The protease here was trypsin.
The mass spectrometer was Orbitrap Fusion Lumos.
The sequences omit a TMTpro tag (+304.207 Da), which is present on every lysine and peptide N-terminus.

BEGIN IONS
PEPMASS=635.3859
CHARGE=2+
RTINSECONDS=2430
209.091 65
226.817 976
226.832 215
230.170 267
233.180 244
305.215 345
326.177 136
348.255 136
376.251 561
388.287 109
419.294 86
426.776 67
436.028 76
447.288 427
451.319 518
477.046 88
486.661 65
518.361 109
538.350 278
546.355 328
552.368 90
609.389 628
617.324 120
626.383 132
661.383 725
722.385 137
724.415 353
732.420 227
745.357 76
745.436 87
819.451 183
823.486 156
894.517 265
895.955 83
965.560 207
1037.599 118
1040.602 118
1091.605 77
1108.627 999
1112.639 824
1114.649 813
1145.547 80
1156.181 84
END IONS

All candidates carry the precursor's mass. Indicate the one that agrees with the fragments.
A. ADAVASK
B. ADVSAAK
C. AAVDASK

Option: C; peptide: AAVDASK. The counts of b and y ions that match are 8 for A, 4 for B and 12 for C.

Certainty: near certain, 99%
Interpreted peaks:
451.32	y1
538.35	y2
609.39	y3
724.42	y4
823.49	y5
894.52	y6
376.25	b1
447.29	b2
546.36	b3
661.38	b4
732.42	b5
819.45	b6
348.26	a1
419.29	a2
518.36	a3
626.38	precursor-H2O++
305.22	cleaved tag